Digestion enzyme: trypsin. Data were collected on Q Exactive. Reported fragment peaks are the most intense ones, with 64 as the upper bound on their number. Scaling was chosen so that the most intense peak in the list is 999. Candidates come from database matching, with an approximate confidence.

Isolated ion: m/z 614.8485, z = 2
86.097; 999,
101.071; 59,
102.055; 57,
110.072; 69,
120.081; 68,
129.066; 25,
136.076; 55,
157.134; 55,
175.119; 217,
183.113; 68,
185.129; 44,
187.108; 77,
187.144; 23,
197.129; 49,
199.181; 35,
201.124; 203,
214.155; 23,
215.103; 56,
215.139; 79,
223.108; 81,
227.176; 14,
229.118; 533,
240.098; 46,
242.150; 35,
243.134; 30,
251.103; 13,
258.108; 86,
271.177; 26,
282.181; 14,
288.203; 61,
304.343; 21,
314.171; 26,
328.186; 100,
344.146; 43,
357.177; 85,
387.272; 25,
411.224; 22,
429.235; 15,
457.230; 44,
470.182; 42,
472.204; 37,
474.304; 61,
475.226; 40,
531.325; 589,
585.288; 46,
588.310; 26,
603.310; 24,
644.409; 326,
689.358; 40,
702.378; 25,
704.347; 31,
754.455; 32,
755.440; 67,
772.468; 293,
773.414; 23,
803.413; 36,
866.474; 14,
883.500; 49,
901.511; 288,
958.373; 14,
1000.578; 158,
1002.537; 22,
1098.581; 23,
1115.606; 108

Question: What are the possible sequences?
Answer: IDVEQIGSVLR
Certainty: 99%

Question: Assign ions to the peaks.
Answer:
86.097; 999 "imm. L/I",
101.071; 59 "imm. Q",
102.055; 57 "imm. E",
110.072; 69 "?",
120.081; 68 "?",
129.066; 25 "?",
136.076; 55 "?",
157.134; 55 "?",
175.119; 217 "y1",
183.113; 68 "?",
185.129; 44 "?",
187.108; 77 "internal-SV",
187.144; 23 "?",
197.129; 49 "?",
199.181; 35 "?",
201.124; 203 "a2",
214.155; 23 "internal-QI-CO",
215.103; 56 "internal-DV",
215.139; 79 "?",
223.108; 81 "?",
227.176; 14 "?",
229.118; 533 "b2",
240.098; 46 "internal-EQ-H2O",
242.150; 35 "internal-QI",
243.134; 30 "?",
251.103; 13 "?",
258.108; 86 "internal-EQ",
271.177; 26 "y2-NH3",
282.181; 14 "?",
288.203; 61 "y2",
304.343; 21 "?",
314.171; 26 "?",
328.186; 100 "b3",
344.146; 43 "internal-DVE",
357.177; 85 "internal-VEQ",
387.272; 25 "y3",
411.224; 22 "?",
429.235; 15 "a4",
457.230; 44 "b4",
470.182; 42 "?",
472.204; 37 "internal-DVEQ",
474.304; 61 "y4",
475.226; 40 "?",
531.325; 589 "y5",
585.288; 46 "b5",
588.310; 26 "?",
603.310; 24 "?",
644.409; 326 "y6",
689.358; 40 "?",
702.378; 25 "?",
704.347; 31 "?",
754.455; 32 "y7-H2O",
755.440; 67 "y7-NH3",
772.468; 293 "y7",
773.414; 23 "?",
803.413; 36 "?",
866.474; 14 "?",
883.500; 49 "y8-H2O",
901.511; 288 "y8",
958.373; 14 "?",
1000.578; 158 "y9",
1002.537; 22 "?",
1098.581; 23 "y10-NH3",
1115.606; 108 "y10"

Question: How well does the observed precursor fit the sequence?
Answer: Calculated m/z 614.8484 implies an error of +0.1 ppm.

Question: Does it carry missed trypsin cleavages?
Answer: It has none.

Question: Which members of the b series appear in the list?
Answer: b2, b3, b4 and b5.

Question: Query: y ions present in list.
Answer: y1, y2, y3, y4, y5, y6, y7, y8, y9 and y10.